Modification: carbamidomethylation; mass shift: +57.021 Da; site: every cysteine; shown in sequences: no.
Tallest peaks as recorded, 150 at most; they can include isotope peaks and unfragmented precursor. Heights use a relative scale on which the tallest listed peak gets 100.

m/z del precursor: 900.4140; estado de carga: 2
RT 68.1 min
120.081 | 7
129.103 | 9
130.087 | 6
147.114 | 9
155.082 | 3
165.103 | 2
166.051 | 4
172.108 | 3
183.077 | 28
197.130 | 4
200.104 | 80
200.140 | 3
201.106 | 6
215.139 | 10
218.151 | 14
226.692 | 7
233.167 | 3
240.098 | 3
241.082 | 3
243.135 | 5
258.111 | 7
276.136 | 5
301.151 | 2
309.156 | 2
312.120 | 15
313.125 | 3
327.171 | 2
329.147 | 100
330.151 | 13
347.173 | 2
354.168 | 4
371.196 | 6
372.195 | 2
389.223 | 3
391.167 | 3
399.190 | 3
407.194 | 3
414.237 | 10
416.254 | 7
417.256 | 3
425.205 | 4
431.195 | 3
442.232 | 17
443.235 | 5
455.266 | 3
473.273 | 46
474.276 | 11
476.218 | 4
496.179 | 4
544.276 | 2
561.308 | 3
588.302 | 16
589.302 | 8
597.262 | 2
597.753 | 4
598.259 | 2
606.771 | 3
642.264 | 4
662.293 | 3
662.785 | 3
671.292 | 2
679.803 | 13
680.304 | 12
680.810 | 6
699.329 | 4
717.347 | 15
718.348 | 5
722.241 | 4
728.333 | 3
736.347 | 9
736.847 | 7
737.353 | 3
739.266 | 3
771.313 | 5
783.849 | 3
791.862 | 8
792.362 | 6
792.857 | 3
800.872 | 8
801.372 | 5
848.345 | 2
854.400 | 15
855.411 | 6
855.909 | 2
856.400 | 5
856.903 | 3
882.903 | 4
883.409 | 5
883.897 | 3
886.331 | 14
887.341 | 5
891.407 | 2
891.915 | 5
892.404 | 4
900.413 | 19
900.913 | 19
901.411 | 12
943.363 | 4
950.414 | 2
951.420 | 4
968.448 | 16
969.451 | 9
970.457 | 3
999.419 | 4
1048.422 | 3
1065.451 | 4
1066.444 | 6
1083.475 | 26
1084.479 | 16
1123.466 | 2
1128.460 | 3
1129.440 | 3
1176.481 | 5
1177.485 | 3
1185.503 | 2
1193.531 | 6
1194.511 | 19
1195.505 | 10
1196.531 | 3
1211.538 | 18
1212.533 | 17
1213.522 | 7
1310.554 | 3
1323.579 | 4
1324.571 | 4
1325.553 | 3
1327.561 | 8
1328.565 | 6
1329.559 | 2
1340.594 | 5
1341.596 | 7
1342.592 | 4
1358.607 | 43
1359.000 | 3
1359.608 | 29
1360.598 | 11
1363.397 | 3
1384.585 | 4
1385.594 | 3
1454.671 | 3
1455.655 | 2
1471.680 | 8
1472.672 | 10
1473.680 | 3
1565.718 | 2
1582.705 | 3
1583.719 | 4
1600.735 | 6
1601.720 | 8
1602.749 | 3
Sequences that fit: {"AQEIFQDNHEDGPTAK": "99%"}
Formula: C76H114N22O29 | Calculated mass: 1798.8122 Da | Explained intensity: 75% | Protein match: X-ray repair cross-complementing protein 5 (XRCC5, P13010) | Precursor neutral mass: 1798.813 Da | Residues whose order the peaks leave open: A1-Q2, Q6-D7, H9-E10, P13-T14
Fragment assignments:
- imm. F, 120.081
- y1-H2O, 129.103
- y1-NH3, 130.087
- y1, 147.114
- internal GP, 155.082
- a2, 172.108
- b2-NH3, 183.077
- b2, 200.104
- y2-H2O, 200.140
- b2 iso1, 201.106
- internal EI-CO, 215.139
- y2, 218.151
- internal QE-H2O, 240.098
- internal EI, 243.135
- internal QE, 258.111
- internal FQ, 276.136
- a3, 301.151
- b3-NH3, 312.120
- b3-NH3 iso1, 313.125
- b3, 329.147
- b3 iso1, 330.151
- internal QEI, 371.196
- internal IFQ, 389.223
- a4, 414.237
- y4, 416.254
- y4 iso1, 417.256
- b4-NH3, 425.205
- b4, 442.232
- b4 iso1, 443.235
- y5-H2O, 455.266
- y5, 473.273
- y5 iso1, 474.276
- y9-NH3^2, 476.218
- internal DNHE, 496.179
- y6, 588.302
- y6 iso1, 589.302
- y11-H2O^2, 597.262
- b10^2, 606.771
- y12-NH3^2, 671.292
- y12^2, 679.803
- y12^2 iso1, 680.304
- y12^2 iso2, 680.810
- y7-H2O, 699.329
- y13^2, 736.347
- y13^2 iso1, 736.847
- y13^2 iso2, 737.353
- y14-H2O^2, 791.862
- y14-H2O^2 iso1, 792.362
- y14-H2O^2 iso2, 792.857
- y14^2, 800.872
- y14^2 iso1, 801.372
- y8, 854.400
- y8 iso1, 855.411
- p-H2O^2, 891.407
- p-NH3^2, 891.915
- p^2, 900.413
- p^2 iso1, 900.913
- p^2 iso2, 901.411
- y9-NH3, 951.420
- y9, 968.448
- y9 iso1, 969.451
- y9 iso2, 970.457
- y11-H2O, 1193.531
- b10-H2O, 1194.511
- b10-H2O iso1, 1195.505
- y11, 1211.538
- y11 iso1, 1212.533
- b11, 1327.561
- b11 iso1, 1328.565
- b11 iso2, 1329.559
- y12-H2O, 1340.594
- y12-H2O iso1, 1341.596
- y12-H2O iso2, 1342.592
- y12, 1358.607
- y12 iso1, 1359.608
- b12, 1384.585
- b12 iso1, 1385.594
- y13-NH3, 1454.671
- y13, 1471.680
- y13 iso1, 1472.672
- y13 iso2, 1473.680
- y14-NH3, 1583.719
- y14, 1600.735

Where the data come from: The analysed material came from Homo sapiens. Recorded for this sample: strain: HEK293T; material: nuclear extract; extract: pull-down with biotinylated G4-containing core promoter DNA; treatment: vehicle (DMSO). Peptides were generated by digestion with trypsin. Mass spectrometer: Orbitrap Exploris 480. Fragmentation method: HCD.